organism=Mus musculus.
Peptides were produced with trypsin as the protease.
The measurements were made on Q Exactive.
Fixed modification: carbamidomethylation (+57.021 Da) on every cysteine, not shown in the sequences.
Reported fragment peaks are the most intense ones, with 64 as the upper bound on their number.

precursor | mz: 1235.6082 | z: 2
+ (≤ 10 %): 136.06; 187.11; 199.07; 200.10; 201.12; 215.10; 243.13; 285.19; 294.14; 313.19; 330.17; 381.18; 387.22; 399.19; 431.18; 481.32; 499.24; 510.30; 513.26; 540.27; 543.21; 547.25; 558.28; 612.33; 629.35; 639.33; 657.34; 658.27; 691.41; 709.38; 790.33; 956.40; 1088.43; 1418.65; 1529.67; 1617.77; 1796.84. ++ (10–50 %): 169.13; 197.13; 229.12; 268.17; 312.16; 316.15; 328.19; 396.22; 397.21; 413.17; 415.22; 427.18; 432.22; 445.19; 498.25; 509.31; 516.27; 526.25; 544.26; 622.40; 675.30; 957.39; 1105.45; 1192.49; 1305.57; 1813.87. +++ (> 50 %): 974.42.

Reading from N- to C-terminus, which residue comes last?
Lysine, written K.

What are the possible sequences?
{"ESLDVIPVAQLLSMPSDQDNNGK": 0.99}

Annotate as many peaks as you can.
m/z 169.13: internal PV-CO
m/z 187.11: y2-NH3+
m/z 197.13: internal PV
m/z 199.07: b2-H2O+
m/z 200.10: internal AQ
m/z 201.12: internal SL
m/z 215.10: internal DV
m/z 229.12: internal LD
m/z 268.17: internal PVA
m/z 312.16: b3-H2O+
m/z 313.19: internal AQL
m/z 316.15: internal SLD
m/z 328.19: internal LDV
m/z 330.17: b3+
m/z 396.22: internal PVAQ
m/z 427.18: b4-H2O+
m/z 432.22: y4+
m/z 445.19: b4+
m/z 509.31: internal PVAQL
m/z 516.27: a5+
m/z 526.25: b5-H2O+
m/z 543.21: internal PSDQD
m/z 544.26: b5+
m/z 547.25: y5+
m/z 622.40: internal PVAQLL
m/z 629.35: a6+
m/z 639.33: b6-H2O+
m/z 657.34: b6+
m/z 658.27: y6-NH3+
m/z 675.30: y6+
m/z 790.33: y7+
m/z 956.40: y9-H2O+
m/z 957.39: y9-NH3+
m/z 974.42: y9+
m/z 1088.43: y10-NH3+
m/z 1105.45: y10+
m/z 1192.49: y11+
m/z 1305.57: y12+
m/z 1418.65: y13+
m/z 1529.67: y14-NH3+
m/z 1617.77: y15+
m/z 1796.84: y17-NH3+
m/z 1813.87: y17+

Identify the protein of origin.
Osteopontin (Spp1, P10923), residues 185 to 207.

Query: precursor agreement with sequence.
The computed m/z is 1235.6101; the error is therefore -1.6 ppm.